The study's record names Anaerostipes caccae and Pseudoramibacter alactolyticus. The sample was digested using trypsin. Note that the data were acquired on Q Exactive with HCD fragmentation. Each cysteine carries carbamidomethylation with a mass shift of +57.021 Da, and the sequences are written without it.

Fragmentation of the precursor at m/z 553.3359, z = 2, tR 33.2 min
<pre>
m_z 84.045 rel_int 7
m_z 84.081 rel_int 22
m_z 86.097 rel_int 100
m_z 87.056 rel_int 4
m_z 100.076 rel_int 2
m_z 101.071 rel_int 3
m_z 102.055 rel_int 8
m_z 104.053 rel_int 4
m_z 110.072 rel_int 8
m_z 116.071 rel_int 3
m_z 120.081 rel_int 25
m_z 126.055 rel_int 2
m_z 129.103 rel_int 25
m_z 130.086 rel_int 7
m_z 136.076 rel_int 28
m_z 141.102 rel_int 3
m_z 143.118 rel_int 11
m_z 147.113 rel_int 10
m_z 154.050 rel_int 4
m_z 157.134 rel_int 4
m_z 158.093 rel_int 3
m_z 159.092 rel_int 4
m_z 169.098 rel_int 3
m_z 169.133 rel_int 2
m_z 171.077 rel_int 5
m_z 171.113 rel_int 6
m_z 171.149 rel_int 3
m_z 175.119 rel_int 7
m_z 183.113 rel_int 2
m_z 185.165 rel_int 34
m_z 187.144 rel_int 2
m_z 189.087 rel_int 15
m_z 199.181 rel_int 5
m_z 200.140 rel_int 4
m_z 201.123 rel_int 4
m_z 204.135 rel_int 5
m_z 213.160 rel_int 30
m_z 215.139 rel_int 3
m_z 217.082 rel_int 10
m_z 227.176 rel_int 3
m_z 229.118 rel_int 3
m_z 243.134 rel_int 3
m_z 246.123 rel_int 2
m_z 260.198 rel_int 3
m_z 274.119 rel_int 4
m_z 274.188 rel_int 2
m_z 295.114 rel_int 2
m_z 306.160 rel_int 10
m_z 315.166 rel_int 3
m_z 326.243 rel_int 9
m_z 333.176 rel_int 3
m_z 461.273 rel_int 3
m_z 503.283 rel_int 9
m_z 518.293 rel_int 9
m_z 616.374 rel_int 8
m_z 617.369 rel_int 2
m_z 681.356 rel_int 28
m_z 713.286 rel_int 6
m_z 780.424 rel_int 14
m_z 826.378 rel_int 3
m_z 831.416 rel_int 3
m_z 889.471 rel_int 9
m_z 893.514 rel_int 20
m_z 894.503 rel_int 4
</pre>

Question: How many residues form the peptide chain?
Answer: 11 amino acid residues.

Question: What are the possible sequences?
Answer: VLLVYGGGSIK - near certain, 99%

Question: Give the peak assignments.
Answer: [(84.081, "imm(K-NH3)"), (86.097, "imm(L/I)"), (129.103, "y1-H2O"), (130.086, "y1-NH3"), (136.076, "imm(Y)"), (147.113, "y1"), (183.113, "internal SI-H2O"), (185.165, "a2"), (199.181, "internal LL-CO"), (201.123, "internal SI"), (213.160, "b2"), (227.176, "internal LL"), (260.198, "y2"), (315.166, "internal GGSI"), (326.243, "b3"), (461.273, "y5"), (518.293, "y6"), (681.356, "y7"), (780.424, "y8"), (893.514, "y9")]

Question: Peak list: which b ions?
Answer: b2 and b3.